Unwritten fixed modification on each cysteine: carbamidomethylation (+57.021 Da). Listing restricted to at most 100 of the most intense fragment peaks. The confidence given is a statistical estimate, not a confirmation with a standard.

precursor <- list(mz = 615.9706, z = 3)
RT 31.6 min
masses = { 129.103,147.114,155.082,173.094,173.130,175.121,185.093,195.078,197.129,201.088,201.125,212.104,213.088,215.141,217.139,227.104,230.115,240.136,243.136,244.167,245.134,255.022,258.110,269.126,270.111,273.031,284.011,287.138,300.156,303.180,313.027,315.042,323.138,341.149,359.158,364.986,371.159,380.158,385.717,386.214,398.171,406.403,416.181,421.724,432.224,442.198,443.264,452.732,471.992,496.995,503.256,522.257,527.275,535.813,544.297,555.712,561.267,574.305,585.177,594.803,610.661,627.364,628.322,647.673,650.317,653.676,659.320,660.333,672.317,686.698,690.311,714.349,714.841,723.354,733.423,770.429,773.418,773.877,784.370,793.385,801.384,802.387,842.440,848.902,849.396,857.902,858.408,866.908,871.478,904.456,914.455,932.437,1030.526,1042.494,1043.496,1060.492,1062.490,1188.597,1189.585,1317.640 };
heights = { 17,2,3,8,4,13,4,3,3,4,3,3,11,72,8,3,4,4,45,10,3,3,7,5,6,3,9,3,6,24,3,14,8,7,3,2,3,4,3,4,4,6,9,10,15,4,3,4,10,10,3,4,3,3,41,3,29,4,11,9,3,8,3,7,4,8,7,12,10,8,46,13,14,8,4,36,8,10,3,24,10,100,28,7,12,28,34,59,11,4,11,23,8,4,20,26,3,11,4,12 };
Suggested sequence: IEGTQEKQELEEEQR
Confidence in the match: 99%
Alternative assignments: nothing close
PTMs: none | Theoretical neutral mass: 1844.8752 Da | Error: +8.0 ppm | Order not shown by the fragments: none
Labelled peaks:
175.121  y1 +R
303.180  y2 +Q
432.224  y3 +E
561.267  y4 +E
690.311  y5 +E
932.437  y7 +EL
1060.492  y8 +Q
1188.597  y9 +K
594.803  y9^2+
1317.640  y10 +E
659.320  y10^2+
723.354  y11^2+ +Q
773.877  y12^2+ +T
802.387  y13^2+ +G
866.908  y14^2+ +E
243.136  b2 +IE
300.156  b3 +G
914.455  b8
1043.496  b9 +E
522.257  b9^2+
1042.494  y8-H2O
650.317  y10-H2O^2+
714.349  y11-H2O^2+
714.841  y11-NH3^2+
793.385  y13-H2O^2+
857.902  y14-H2O^2+
858.408  y14-NH3^2+
215.141  a2
212.104  TQ-H2O internal
230.115  TQ internal
258.110  QE internal
269.126  GTQ-H2O internal
287.138  GTQ internal
341.149  TQE-H2O internal
359.158  TQE internal
416.181  EGTQ internal

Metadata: Organism of origin: Homo sapiens. Fragmentation was carried out by HCD.